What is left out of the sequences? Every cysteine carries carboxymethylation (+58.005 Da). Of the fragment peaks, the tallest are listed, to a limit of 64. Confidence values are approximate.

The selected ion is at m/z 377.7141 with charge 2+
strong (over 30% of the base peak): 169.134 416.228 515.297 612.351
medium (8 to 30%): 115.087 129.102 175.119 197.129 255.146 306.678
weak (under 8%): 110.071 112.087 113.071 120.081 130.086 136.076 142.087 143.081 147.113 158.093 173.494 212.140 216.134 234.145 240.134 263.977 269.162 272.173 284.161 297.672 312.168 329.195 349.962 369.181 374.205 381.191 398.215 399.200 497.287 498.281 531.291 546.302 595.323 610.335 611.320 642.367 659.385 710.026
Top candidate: AAPVSGPR (near certain)
Modifications: none
Explained intensity: 81%
Bonds covered: 6 of 7
Protein: Protein LTV1 homolog (LTV1, Q96GA3)
Neutral mass: 753.414 Da
Order taken from the database: none
Ion assignments:
y(4)+ 416.228
int PV-CO 169.134
y(5)+ 515.297
y(6)+ 612.351
a(2)+ 115.087
y(6)++ 306.678
int PV 197.129
y(1)+ 175.119
y(2)-NH3+ 255.146
y(4)-NH3+ 399.200
y(3)+ 329.195
b(2)+ 143.081
y(3)-NH3+ 312.168
a(3)+ 212.140
y(5)-H2O+ 497.287
y(2)+ 272.173
imm. R-NH3 112.087
y(6)-H2O++ 297.672
y(6)-NH3+ 595.323
y(1)-NH3+ 158.093
y(4)-H2O+ 398.215
int PVS 284.161
b(3)+ 240.134

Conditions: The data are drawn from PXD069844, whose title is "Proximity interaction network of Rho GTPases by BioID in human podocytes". Sampled organism(s): Homo sapiens. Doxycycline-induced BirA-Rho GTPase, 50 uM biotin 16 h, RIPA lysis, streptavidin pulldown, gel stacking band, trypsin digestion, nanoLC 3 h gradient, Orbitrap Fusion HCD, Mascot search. Protein digestion was performed with trypsin. For these measurements the instrument was Orbitrap Fusion.